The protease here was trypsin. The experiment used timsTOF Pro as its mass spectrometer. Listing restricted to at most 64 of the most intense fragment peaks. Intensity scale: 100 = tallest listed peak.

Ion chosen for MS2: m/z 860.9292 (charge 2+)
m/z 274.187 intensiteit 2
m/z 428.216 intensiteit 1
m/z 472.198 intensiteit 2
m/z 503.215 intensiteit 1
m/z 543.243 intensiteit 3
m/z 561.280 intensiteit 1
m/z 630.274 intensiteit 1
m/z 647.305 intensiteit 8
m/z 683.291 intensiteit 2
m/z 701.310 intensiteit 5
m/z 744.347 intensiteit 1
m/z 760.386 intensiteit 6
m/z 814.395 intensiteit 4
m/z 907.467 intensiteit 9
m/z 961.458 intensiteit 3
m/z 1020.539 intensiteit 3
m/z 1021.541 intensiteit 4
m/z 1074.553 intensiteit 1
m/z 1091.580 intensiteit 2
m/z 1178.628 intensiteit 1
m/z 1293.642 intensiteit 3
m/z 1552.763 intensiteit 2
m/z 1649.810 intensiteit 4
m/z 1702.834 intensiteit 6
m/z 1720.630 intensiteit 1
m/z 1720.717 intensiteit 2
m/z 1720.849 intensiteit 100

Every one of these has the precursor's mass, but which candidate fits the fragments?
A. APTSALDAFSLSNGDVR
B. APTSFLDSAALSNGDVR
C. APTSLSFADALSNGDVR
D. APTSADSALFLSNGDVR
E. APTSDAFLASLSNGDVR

D fits best. Matched b and y fragment ions: 9 for A, 7 for B, 7 for C, 17 for D and 10 for E.

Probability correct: 0.99
Marked peaks:
m/z 274.187: y2
m/z 428.216: b5
m/z 543.243: b6
m/z 630.274: b7
m/z 647.305: y6
m/z 683.291: b8-18
m/z 701.310: b8
m/z 760.386: y7
m/z 814.395: b9
m/z 907.467: y8
m/z 961.458: b10
m/z 1020.539: y9
m/z 1074.553: b11
m/z 1091.580: y10
m/z 1178.628: y11
m/z 1293.642: y12
m/z 1552.763: y15
m/z 1649.810: y16
m/z 1720.849: parent